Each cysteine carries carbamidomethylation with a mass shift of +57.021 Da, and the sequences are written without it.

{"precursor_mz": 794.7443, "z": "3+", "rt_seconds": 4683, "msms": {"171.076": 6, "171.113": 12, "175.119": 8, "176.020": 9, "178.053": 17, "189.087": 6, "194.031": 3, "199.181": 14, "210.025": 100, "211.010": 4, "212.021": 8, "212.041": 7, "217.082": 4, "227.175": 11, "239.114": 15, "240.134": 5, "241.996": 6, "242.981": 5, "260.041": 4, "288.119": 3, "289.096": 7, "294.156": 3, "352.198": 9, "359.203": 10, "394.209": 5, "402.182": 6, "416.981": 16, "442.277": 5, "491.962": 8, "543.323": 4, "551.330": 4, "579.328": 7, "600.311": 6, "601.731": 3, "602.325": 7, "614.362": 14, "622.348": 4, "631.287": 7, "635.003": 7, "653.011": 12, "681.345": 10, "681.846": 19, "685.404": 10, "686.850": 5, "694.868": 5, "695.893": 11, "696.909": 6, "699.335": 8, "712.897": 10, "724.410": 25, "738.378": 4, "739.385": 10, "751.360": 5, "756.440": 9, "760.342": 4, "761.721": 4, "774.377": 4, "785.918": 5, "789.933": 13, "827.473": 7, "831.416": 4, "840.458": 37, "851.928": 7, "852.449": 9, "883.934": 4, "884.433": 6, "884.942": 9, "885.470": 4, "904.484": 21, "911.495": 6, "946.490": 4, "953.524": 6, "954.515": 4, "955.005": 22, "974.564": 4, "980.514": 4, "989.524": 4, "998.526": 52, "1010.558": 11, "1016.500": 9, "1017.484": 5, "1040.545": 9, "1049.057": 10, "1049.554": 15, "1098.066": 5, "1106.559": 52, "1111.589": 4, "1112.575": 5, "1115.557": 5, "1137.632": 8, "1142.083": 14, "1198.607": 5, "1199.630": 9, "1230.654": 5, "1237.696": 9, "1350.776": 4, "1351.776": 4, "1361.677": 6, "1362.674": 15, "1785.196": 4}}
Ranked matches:
- VAN[+0.9840]TSTQTMGPRPAAAAAAATPAVR (fairly confident)
Protein: Polyadenylate-binding protein 1 (Pabpc1, P29341); Location: 482-506; Species: Mus musculus; Measured neutral mass: 2381.211 Da; Order taken from the database: P11-R12, P13-A16, P22-V24
Fragment assignments: b2 = 171.11 | y1 = 175.12 | internal PAA = 240.13 | internal AN[+0.9840]T = 288.12 | y4 = 442.28 | y5 = 543.32 | y6 = 614.36 | y7 = 685.40 | y15++ = 695.89 | y16++ = 724.41 | y8 = 756.44 | y24+++ = 761.72 | y17++ = 789.93 | y9 = 827.47 | y18++ = 840.46 | b19++ = 884.94 | y19++ = 904.48 | y20-NH3++ = 946.49 | y20++ = 955.01 | y21-H2O++ = 989.52 | y21++ = 998.53 | y22-NH3++ = 1040.55 | y22++ = 1049.06 | y22++ isotope = 1049.55 | y23-NH3++ = 1098.07 | y23++ = 1106.56 | y13 = 1137.63 | y24++ = 1142.08

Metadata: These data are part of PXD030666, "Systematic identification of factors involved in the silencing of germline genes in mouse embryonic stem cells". Sample: Mus musculus. The sample: material: embryonic stem cells; genotype: Usp7 knockout; treatment: anti-USP7 immunoprecipitation; extract: USP7 immunoprecipitate. The protein sample was treated with trypsin for digestion. The experiment used Q Exactive Plus as its mass spectrometer.